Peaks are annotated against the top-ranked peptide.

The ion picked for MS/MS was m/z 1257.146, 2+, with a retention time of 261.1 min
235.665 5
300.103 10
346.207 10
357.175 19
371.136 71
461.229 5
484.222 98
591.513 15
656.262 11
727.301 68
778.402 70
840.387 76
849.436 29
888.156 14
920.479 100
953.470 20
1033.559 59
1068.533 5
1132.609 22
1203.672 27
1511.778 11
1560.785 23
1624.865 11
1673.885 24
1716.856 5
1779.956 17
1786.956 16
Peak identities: {"y10": 920.479, "b5": 484.222, "b9": 840.387, "b4": 371.136, "y8": 778.402, "b8": 727.301, "y11": 1033.559, "y9": 849.436, "y13": 1203.672, "y17": 1673.885, "y12": 1132.609, "b10": 953.470, "internal-AIGD": 357.175, "y18": 1786.956, "b7": 656.262, "b3": 300.103, "y4": 346.207, "y5": 461.229}
Candidate: C[Pyro-carbamidomethyl]GVAIGDAILDLEAVLAAGLFDGAAK (0.70); alternatively anything else (0.30)
Neutral mass: 2512.277 Da

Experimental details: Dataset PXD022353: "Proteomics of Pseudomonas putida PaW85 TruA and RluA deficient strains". Taxonomy: Pseudomonas putida KT2440. Experimental condition: strain: PaW85 (KT2440 isogenic); material: whole cells; genotype: truA deletion; medium: M9 glucose + casamino acids; time: mid-log phase. enzyme=trypsin. The mass spectrometer was LTQ Orbitrap XL.